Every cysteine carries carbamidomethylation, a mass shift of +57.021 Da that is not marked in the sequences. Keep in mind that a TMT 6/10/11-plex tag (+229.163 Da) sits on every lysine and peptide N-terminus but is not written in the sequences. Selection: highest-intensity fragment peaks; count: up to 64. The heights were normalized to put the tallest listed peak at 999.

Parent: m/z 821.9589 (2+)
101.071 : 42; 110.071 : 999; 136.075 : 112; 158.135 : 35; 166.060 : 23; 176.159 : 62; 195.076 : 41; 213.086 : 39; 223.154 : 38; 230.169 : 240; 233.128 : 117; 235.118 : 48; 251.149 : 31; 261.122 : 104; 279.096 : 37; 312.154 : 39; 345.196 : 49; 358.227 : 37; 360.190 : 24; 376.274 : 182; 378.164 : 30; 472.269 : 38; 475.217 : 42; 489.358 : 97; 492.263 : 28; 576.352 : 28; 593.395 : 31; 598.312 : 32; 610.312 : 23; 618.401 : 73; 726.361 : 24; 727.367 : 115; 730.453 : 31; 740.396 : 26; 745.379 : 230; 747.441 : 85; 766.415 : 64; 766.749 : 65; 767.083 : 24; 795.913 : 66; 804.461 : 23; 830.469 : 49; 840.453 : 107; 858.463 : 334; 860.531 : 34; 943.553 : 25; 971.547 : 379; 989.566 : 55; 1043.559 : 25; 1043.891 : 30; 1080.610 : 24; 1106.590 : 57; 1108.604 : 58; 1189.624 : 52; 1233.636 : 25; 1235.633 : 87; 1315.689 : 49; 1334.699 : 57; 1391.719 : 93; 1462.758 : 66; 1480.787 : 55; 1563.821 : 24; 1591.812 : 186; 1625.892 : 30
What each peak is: 376.27 (y1 +K); 576.35 (y3 +AE); 804.46 (y5 +VE); 345.20 (b1 +D); 492.26 (b2 +F); 726.36 (b4 +FS); 230.17 (cleaved tag)
Suggested sequence: DFFSIVEAEK, fairly high
Mods: only the fixed ones
Chemical formula: C71[13C]8H121N13[15N]2O22
Precursor mass error: +0.8 ppm
Bonds covered: 6 of 9
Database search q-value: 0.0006
Protein: Dynein intermediate chain 3, ciliary (NEMVEDRAFT_v1g186877, A7S8B8)
Location: 546-555

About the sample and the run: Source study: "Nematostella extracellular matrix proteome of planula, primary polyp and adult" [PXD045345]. The material is from Nematostella vectensis. The sample: material: decellularized mesoglea (extracellular matrix). Cleaved with trypsin. Instrument used: Q Exactive.